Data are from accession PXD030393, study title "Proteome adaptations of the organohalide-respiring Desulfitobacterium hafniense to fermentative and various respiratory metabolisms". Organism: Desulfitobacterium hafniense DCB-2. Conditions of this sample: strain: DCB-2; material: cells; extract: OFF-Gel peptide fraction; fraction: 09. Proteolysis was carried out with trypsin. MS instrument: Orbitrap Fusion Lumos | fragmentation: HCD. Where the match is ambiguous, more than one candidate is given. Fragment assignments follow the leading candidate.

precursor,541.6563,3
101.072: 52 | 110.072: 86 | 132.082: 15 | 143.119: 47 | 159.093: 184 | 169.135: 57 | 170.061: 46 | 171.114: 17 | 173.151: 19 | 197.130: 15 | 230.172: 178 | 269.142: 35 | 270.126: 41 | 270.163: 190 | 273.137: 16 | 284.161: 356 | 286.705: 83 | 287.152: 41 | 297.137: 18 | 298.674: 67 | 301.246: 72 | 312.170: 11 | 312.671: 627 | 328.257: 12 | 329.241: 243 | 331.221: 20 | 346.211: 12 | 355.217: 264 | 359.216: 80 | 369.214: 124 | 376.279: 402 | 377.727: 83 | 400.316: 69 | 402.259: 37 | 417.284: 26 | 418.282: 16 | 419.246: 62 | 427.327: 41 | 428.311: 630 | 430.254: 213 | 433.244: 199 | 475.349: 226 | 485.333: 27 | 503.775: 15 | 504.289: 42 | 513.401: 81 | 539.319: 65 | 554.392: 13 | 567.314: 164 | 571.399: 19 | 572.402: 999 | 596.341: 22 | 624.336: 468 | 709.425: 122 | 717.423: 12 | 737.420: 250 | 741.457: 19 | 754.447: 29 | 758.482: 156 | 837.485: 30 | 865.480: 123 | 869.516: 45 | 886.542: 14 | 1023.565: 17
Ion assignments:
101.07 → immonium Q
110.07 → immonium H
143.12 → GI-CO internal
159.09 → immonium W
169.14 → PV-CO internal
171.11 → GI internal
197.13 → PV internal
230.17 → cleaved tag
284.16 → b3^2
286.71 → y3^2
312.67 → b4^2
331.22 → a1
359.22 → b1
369.21 → b5^2
376.28 → y1
402.26 → a2
430.25 → b2
433.24 → b6^2
475.35 → y2
539.32 → a3
554.39 → y3-H2O
567.31 → b3
572.40 → y3
596.34 → a4
624.34 → b4
709.43 → a5
737.42 → b5
741.46 → y4-NH3
758.48 → y4
837.49 → a6
865.48 → b6
869.52 → y5-NH3
886.54 → y5
Interpretation: [TMT6plex]-EAHGIQWPVK[TMT6plex] (99%)
Mods: a TMT 6/10/11-plex tag on the N-terminus and a TMT 6/10/11-plex tag on K10
Chemical formula: C70[13C]8H121N17[15N]2O18
Error: +7.7 ppm
Explained intensity: 71%
Source protein: Nitrate reductase (napA, B8G227)
Residues: 581-590
Species: Desulfitobacterium hafniense
Observed mass: 1621.947 Da
Residues the ladder does not order: none